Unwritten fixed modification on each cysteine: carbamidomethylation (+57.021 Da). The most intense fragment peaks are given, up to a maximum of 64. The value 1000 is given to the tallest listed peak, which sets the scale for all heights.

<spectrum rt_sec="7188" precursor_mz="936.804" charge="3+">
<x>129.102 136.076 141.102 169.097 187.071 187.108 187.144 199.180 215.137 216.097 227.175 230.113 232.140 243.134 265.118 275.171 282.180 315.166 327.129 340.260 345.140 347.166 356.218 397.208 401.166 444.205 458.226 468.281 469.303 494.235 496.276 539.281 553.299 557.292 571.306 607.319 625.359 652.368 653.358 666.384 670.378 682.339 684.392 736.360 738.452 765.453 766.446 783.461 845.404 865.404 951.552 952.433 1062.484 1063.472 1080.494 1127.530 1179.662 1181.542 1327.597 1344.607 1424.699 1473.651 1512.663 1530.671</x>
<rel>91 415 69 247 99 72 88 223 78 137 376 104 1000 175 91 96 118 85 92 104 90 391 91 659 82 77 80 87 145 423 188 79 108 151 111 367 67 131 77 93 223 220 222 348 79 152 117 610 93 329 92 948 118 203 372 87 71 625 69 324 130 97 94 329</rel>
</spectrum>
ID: LLLESQVPAIDVGEYTQSEELFDGR (near certain)
PTMs: none
Molecular formula: C124H194N30O44
Calculated mass: 2807.3865 Da
Explained intensity: 84%
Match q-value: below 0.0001
From protein: Bifunctional purine biosynthesis protein PurH (purH, A0AAI8QHP0)
Ions assigned:
136.076	immonium Y
141.102	internal-PA-CO
169.097	internal-PA
187.071	internal-GE
199.180	a2
215.137	internal-LE-CO
216.097	internal-SQ
227.175	b2
230.113	internal-TQ
232.140	y2
243.134	internal-LE
265.118	internal-YT
282.180	internal-PAI
315.166	internal-SQV
327.129	internal-ESQ-H2O
340.260	b3
345.140	internal-ESQ
347.166	y3
356.218	internal-LLE
397.208	internal-PAID
401.166	internal-DVGE
444.205	internal-ESQV
458.226	internal-LESQ
469.303	b4
494.235	y4
496.276	internal-PAIDV
553.299	internal-PAIDVG
607.319	y5
666.384	b6-H2O
684.392	b6
736.360	y6
765.453	b7-H2O
783.461	b7
865.404	y7
951.552	b9
952.433	y8
1062.484	y9-H2O
1063.472	y9-NH3
1080.494	y9
1179.662	b11
1181.542	y10
1344.607	y11
1473.651	y12
1512.663	y13-H2O
1530.671	y13

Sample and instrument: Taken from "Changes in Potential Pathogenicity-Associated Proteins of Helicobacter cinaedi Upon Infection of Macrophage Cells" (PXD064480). The sample was sourced from Helicobacter cinaedi CCUG 18818 = ATCC BAA-847. Cleavage enzyme: trypsin. The data come from Q Exactive HF.